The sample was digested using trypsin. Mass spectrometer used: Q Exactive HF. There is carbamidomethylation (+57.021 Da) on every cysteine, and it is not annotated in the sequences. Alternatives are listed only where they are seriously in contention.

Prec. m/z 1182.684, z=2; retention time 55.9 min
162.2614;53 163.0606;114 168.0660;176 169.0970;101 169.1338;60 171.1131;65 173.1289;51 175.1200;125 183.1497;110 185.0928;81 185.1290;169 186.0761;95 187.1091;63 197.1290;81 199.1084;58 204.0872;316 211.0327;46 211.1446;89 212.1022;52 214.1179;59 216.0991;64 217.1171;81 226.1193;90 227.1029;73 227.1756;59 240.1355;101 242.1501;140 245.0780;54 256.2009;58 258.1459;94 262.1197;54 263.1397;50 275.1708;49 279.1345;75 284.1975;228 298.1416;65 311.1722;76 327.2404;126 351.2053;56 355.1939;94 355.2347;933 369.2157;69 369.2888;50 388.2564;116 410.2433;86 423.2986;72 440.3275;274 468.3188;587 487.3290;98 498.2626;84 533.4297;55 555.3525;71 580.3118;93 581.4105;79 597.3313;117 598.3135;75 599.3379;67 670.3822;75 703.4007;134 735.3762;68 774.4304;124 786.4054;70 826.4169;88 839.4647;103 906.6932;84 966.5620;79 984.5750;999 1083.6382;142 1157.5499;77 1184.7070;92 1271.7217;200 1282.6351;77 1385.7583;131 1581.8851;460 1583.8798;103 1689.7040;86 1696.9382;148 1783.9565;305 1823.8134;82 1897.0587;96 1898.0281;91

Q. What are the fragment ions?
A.
275.1708 y2 +QK
388.2564 y3 +L
487.3290 y4 +V
703.4007 y6 +SE
774.4304 y7 +A
984.5750 y9 +PI
1083.6382 y10 +V
1184.7070 y11 +T
1271.7217 y12 +S
1385.7583 y13 +N
1581.8851 y15 +PV
1696.9382 y16 +N[Deamidated]
1783.9565 y17 +S
1897.0587 y18 +I
185.1290 b2 +AI
355.2347 b4 +IG
468.3188 b5 +I
581.4105 b6 +I
258.1459 y2-NH3
599.3379 y5-NH3
966.5620 y9-H2O
327.2404 a4
440.3275 a5
169.1338 internal PV-CO
171.1131 internal IG
183.1497 internal PI-CO
197.1290 internal PV
211.1446 internal PI
214.1179 internal VN
227.1756 internal II
242.1501 internal LQ
284.1975 internal IIG
311.1722 internal PVN
369.2157 internal PIAS

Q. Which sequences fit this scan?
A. AIIGIISN[Deamidated]PVNSTVPIASEVLQK
Posterior probability: 98%

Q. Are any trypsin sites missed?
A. None.

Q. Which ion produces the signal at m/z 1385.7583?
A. Peak m/z 1385.7583 -> y13: the last 13 residues (NSTVPIASEVLQK), charge 1+.